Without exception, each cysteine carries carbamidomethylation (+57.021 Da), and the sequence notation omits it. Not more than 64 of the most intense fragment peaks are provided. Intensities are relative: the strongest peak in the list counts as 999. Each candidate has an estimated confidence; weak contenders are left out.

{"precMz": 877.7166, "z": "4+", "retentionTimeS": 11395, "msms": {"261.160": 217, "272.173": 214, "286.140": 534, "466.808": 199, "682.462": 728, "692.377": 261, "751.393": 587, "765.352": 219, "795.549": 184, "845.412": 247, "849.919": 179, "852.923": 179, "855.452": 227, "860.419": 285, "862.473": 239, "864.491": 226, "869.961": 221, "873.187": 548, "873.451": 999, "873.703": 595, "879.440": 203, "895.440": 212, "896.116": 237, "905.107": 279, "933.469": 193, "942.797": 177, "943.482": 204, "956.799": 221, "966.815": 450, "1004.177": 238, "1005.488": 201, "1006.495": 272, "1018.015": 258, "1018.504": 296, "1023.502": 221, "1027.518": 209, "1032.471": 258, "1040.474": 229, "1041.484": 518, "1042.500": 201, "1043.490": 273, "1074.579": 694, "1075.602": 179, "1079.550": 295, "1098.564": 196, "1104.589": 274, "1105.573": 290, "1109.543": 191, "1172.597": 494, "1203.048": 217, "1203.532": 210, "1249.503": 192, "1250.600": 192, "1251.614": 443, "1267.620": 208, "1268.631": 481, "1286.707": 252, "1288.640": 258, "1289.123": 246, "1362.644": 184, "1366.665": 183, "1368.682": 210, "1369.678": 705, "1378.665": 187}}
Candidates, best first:
1. LRDLTCRTANVFEQICGLQQGDHLALILPR: fairly high, 90%
Modifications: only the fixed ones
Molecular formula: C151H251N47O45S2
Calculated monoisotopic mass: 3506.8239 Da
Bonds covered: 8 of 29
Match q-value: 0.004
Source protein: Acyl-coenzyme A synthetase ACSM1, mitochondrial (Acsm1, Q91VA0)
Organism: Mus musculus
Order not shown by the fragments: L1-V11, F12-Q14, I15-G17, L18-D22, A25-L26, P29-R30
Ion assignments: 272.173 y2, 466.808 y8^2, 682.462 y6, 795.549 y7, 852.923 b14^2, 873.451 precursor-17^4, 873.703 precursor-17^4+i, 905.107 b23^3, 942.797 b24^3, 1004.177 b26^3, 1018.015 b17^2, 1079.550 b28^3, 1104.589 y19^2, 1288.640 b22^2

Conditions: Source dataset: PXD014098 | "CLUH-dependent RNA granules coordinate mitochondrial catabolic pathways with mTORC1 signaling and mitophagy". This sample is of Mus musculus origin. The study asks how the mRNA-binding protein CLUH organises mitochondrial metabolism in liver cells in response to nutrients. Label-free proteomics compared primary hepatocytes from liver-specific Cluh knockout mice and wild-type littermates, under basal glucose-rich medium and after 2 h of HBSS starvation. The sample: material: primary hepatocytes; genotype: liver-specific Cluh knockout. Proteins were subjected to digestion with trypsin. These are HCD spectra acquired on Q Exactive.